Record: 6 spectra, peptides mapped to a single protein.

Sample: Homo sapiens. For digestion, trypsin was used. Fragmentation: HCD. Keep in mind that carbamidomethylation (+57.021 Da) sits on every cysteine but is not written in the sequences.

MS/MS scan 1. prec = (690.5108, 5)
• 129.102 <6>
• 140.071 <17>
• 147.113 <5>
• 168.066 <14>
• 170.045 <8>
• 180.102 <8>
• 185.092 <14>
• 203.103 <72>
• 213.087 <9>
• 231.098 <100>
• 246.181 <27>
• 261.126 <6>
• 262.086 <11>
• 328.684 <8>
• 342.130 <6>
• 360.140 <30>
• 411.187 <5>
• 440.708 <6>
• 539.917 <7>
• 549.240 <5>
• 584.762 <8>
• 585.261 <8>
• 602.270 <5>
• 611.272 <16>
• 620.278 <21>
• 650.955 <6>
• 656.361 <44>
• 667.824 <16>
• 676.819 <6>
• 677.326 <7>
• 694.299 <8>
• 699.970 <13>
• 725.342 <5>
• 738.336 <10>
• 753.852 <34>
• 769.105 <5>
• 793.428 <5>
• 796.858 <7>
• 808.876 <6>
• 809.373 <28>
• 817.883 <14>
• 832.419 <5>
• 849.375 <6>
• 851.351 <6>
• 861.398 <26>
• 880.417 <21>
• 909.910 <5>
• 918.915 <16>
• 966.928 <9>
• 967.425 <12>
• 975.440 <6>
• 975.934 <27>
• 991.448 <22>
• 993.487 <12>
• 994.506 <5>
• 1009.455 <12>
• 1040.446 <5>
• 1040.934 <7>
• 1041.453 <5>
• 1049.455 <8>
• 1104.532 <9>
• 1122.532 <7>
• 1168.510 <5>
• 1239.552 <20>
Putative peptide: TEEPTVHSSEAAIM(+15.99)NNSQGDGEHFAHPPSEVK
P(correct): 99%
Peaks accounted for: 147.113 -> y1 | 246.181 -> y2 | 656.361 -> y6 | 328.684 -> y6++ | 793.428 -> y7 | 667.824 -> y12++ | 725.342 -> y13++ | 753.852 -> y14++ | 817.883 -> y15++ | 861.398 -> y16++ | 975.440 -> y18++ | 231.098 -> b2 | 360.140 -> b3 | 549.240 -> b10++ | 1168.510 -> b11 | 584.762 -> b11++ | 1239.552 -> b12 | 620.278 -> b12++ | 676.819 -> b13++ | 129.102 -> y1-H2O | 994.506 -> y9-NH3 | 808.876 -> y15-H2O++ | 809.373 -> y15-NH3++ | 909.910 -> y17-NH3++ | 966.928 -> y18-NH3++ | 1040.446 -> y19-NH3++ | 213.087 -> b2-H2O | 342.130 -> b3-H2O | 611.272 -> b12-H2O++ | 203.103 -> a2 | 185.092 -> internal PS | 261.126 -> internal IM(+15.99) | 262.086 -> internal M(+15.99)N | 411.187 -> internal PPSE | 585.261 -> b11++ isotope | 677.326 -> b13++ isotope | 967.425 -> y18-NH3++ isotope

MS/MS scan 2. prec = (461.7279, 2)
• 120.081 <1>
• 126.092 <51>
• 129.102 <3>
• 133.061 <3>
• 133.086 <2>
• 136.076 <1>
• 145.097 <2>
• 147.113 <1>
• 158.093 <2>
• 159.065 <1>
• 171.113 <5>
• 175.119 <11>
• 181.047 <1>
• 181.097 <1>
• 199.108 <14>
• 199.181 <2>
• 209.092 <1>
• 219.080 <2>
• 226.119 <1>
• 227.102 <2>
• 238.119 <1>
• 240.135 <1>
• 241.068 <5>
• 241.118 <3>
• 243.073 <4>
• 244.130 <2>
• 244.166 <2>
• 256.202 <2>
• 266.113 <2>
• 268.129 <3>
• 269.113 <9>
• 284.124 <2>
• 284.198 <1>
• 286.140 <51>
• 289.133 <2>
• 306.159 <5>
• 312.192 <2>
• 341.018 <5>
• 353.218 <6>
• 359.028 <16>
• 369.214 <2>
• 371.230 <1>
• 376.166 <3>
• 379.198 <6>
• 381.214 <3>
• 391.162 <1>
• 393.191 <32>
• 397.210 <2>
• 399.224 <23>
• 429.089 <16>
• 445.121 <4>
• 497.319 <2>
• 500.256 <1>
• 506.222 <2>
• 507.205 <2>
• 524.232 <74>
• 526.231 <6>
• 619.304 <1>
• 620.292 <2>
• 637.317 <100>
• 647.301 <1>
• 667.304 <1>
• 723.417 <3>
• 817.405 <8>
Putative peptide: (+42.01)-DKLMSMR
P(correct): 99%
Peaks accounted for: 175.119 -> y1 | 306.159 -> y2 | 393.191 -> y3 | 524.232 -> y4 | 637.317 -> y5 | 286.140 -> b2 | 399.224 -> b3 | 158.093 -> y1-NH3 | 289.133 -> y2-NH3 | 376.166 -> y3-NH3 | 506.222 -> y4-H2O | 507.205 -> y4-NH3 | 619.304 -> y5-H2O | 620.292 -> y5-NH3 | 268.129 -> b2-H2O | 269.113 -> b2-NH3 | 381.214 -> b3-H2O | 371.230 -> a3 | 219.080 -> internal MS

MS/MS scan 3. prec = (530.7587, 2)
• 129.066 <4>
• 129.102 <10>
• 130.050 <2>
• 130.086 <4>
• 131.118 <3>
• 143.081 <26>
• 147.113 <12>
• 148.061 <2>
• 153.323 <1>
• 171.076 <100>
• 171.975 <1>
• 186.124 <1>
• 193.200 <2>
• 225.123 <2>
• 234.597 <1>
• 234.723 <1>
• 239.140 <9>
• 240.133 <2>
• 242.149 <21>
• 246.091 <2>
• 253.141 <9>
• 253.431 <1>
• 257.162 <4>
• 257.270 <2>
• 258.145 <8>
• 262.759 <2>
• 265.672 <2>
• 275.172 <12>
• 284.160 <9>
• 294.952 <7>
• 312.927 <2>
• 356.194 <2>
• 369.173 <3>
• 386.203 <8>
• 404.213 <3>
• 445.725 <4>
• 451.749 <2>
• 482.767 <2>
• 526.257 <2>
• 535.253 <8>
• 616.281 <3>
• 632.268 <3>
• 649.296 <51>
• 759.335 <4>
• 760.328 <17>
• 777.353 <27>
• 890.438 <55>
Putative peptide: (+42.01)-QIQNMEQK
P(correct): 99%
Peaks accounted for: 147.113 -> y1 | 275.172 -> y2 | 404.213 -> y3 | 535.253 -> y4 | 649.296 -> y5 | 777.353 -> y6 | 890.438 -> y7 | 445.725 -> y7++ | 171.076 -> b1 | 284.160 -> b2 | 526.257 -> b4 | 129.102 -> y1-H2O | 130.086 -> y1-NH3 | 257.162 -> y2-H2O | 258.145 -> y2-NH3 | 386.203 -> y3-H2O | 632.268 -> y5-NH3 | 760.328 -> y6-NH3 | 143.081 -> a1 | 242.149 -> internal IQ | 246.091 -> internal NM | 356.194 -> internal IQN

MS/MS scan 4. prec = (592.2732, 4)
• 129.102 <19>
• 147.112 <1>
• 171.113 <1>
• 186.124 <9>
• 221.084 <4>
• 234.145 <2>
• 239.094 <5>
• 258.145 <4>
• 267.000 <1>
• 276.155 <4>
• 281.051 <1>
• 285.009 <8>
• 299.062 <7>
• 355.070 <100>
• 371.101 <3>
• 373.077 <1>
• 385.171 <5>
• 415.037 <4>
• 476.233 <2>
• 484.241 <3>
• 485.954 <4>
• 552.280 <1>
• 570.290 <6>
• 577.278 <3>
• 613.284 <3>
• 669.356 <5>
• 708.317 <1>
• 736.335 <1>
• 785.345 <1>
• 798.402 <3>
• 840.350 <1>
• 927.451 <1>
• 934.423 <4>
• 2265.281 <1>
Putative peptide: GKPTGEVEEM(+15.99)TEKPEMTAEEK
P(correct): 98%
Peaks accounted for: 147.112 -> y1 | 276.155 -> y2 | 476.233 -> y4 | 577.278 -> y5 | 708.317 -> y6 | 934.423 -> y8 | 186.124 -> b2 | 570.290 -> b6 | 669.356 -> b7 | 798.402 -> b8 | 927.451 -> b9 | 129.102 -> y1-H2O | 258.145 -> y2-H2O | 840.350 -> y14-H2O++ | 552.280 -> b6-H2O | 385.171 -> internal PTGE | 484.241 -> internal EKPE | 613.284 -> internal PTGEVE

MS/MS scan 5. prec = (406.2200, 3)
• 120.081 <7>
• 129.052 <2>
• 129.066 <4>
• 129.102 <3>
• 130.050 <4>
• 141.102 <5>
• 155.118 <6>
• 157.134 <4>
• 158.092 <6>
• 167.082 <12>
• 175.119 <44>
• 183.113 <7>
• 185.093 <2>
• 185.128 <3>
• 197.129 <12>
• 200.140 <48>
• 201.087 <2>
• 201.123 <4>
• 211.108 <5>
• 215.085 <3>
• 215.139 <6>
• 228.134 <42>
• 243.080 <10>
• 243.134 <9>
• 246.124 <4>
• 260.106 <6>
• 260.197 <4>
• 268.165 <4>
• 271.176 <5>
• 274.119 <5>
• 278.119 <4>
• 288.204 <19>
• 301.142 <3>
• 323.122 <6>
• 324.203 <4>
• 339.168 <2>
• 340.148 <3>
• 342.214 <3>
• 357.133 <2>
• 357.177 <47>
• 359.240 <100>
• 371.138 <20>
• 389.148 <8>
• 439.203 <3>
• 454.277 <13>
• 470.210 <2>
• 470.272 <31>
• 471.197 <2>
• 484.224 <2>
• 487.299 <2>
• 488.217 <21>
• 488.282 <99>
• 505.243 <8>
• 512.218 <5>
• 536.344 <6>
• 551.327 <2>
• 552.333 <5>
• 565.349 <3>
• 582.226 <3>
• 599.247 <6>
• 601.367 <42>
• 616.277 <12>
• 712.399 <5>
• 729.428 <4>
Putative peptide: NIEMQLQ(+0.98)AIR
P(correct): 90%
Peaks accounted for: 175.119 -> y1 | 288.204 -> y2 | 359.240 -> y3 | 488.282 -> y4 | 601.367 -> y5 | 729.428 -> y6 | 228.134 -> b2 | 357.177 -> b3 | 488.217 -> b4 | 616.277 -> b5 | 158.092 -> y1-NH3 | 271.176 -> y2-NH3 | 342.214 -> y3-NH3 | 470.272 -> y4-H2O | 712.399 -> y6-NH3 | 211.108 -> b2-NH3 | 339.168 -> b3-H2O | 340.148 -> b3-NH3 | 470.210 -> b4-H2O | 599.247 -> b5-NH3 | 200.140 -> a2 | 157.134 -> internal AI-CO | 185.128 -> internal AI | 201.087 -> internal Q(+0.98)A | 215.139 -> internal IE-CO | 243.134 -> internal IE | 260.106 -> internal MQ | 371.138 -> internal EMQ-H2O | 389.148 -> internal EMQ

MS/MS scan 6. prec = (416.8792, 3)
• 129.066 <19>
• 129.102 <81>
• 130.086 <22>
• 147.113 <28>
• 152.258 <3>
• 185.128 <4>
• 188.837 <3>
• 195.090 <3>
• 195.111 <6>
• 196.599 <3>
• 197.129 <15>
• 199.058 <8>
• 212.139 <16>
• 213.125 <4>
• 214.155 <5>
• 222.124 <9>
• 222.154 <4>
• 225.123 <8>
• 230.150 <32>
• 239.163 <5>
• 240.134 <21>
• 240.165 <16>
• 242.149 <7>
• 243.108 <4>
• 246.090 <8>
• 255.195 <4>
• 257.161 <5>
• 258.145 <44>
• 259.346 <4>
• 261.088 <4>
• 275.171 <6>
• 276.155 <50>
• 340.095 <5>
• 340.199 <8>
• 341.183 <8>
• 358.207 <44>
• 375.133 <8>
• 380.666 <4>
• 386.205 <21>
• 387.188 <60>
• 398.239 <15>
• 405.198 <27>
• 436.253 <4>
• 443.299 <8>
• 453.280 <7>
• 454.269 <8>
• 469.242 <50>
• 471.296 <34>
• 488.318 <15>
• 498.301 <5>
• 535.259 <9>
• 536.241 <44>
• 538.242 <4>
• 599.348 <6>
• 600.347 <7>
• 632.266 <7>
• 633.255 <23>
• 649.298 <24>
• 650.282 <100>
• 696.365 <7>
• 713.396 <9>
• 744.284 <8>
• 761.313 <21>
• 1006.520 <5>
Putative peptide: TKQIQNMEQ(+0.98)K
P(correct): 99%
Peaks accounted for: 147.113 -> y1 | 276.155 -> y2 | 405.198 -> y3 | 536.241 -> y4 | 650.282 -> y5 | 230.150 -> b2 | 358.207 -> b3 | 471.296 -> b4 | 599.348 -> b5 | 713.396 -> b6 | 129.102 -> y1-H2O | 130.086 -> y1-NH3 | 258.145 -> y2-H2O | 387.188 -> y3-H2O | 632.266 -> y5-H2O | 633.255 -> y5-NH3 | 761.313 -> y6-NH3 | 380.666 -> y6-H2O++ | 212.139 -> b2-H2O | 213.125 -> b2-NH3 | 340.199 -> b3-H2O | 341.183 -> b3-NH3 | 453.280 -> b4-H2O | 454.269 -> b4-NH3 | 696.365 -> b6-NH3 | 443.299 -> a4 | 214.155 -> internal QI-CO | 242.149 -> internal QI | 243.108 -> internal QN | 246.090 -> internal NM | 257.161 -> internal KQ | 261.088 -> internal ME | 375.133 -> internal NME | 498.301 -> internal KQIQ

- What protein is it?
  Cilia- and flagella-associated protein 36 (CFAP36, Q96G28).

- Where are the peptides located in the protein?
  NIEMQLQAIR (117-126), TEEPTVHSSEAAIMNNSQGDGEHFAHPPSEVK (185-216), DKLMSMR (281-287), TKQIQNMEQK (292-301), QIQNMEQK (294-301), GKPTGEVEEMTEKPEMTAEEK (302-322).

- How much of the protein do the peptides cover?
  The covered part amounts to 80 of 342 residues (23%).